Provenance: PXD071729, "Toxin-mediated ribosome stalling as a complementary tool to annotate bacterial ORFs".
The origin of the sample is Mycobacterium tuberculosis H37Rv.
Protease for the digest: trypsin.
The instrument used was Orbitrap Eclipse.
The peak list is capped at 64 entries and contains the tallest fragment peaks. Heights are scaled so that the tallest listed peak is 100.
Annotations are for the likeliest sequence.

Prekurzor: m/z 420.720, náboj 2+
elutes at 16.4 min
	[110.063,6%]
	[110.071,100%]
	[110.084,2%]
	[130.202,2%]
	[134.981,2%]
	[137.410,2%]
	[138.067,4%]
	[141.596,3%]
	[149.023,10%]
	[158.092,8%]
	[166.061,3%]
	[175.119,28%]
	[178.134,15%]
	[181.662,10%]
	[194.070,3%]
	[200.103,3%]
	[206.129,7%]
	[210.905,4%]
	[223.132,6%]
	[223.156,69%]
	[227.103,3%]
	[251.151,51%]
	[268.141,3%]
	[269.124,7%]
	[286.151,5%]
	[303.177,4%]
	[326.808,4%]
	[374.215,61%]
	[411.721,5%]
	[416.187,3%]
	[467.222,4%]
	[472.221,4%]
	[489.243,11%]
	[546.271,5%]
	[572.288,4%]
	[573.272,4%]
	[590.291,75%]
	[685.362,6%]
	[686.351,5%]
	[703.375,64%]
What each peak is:
y1 +R 175.119
y2 +Q 303.177
y3 +A 374.215
y4 +D 489.243
y5 +T 590.291
y6 +L 703.375
b2 +HL 251.151
b4 +TD 467.222
y1-NH3 158.092
y2-NH3 286.151
y4-NH3 472.221
y6-H2O 685.362
y6-NH3 686.351
a2 223.156
internal AQ 200.103
imm. H 110.071
Top candidate: HLTDAQR
Assignment confidence: high
Mods: none
Explained intensity: 81%
Backbone bonds with an ion: 6 of 6
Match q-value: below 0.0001
Source protein: Glutamate--tRNA ligase (gltX, P9WFV9)
Protein positions: 138-144